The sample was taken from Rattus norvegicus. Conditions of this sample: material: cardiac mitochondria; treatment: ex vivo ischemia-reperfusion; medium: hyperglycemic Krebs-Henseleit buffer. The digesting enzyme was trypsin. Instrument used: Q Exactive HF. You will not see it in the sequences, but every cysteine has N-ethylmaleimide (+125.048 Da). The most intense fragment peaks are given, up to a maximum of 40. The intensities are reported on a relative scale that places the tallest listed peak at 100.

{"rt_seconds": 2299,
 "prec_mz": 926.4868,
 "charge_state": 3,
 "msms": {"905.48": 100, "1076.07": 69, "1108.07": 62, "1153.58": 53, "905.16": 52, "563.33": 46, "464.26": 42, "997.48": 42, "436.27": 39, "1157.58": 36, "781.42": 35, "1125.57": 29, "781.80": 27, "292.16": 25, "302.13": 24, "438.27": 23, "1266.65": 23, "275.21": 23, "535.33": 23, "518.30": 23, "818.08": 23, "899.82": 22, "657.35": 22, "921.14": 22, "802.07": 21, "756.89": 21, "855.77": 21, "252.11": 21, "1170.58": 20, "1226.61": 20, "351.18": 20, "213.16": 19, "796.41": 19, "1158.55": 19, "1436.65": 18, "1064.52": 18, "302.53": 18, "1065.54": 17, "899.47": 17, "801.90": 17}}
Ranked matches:
1) LVNHVSSM(ox)RPNIFLGVSEGSAQYKK - 90%
PTMs: oxidation on M8
Chemical formula: C122H197N35O37S
Calculated monoisotopic mass: 2776.4330 Da
Bonds covered: 10 of 24
Protein: Ryanodine receptor 2 (Ryr2, B0LPN4)
Position in protein: 641-665
Organism: Rattus norvegicus
Measured neutral mass: 2776.439 Da
Annotated peaks: b2 213.16, y2 275.21, int(VNH) 351.18, a4 436.27, y3 438.27, b4 464.26, a5 535.33, b5 563.33, y7 781.42, y9 997.48, y19^2 1064.52, y20^2 1108.07, y11 1153.58, y21^2 1157.58, b22^2 1170.58, y12 1266.65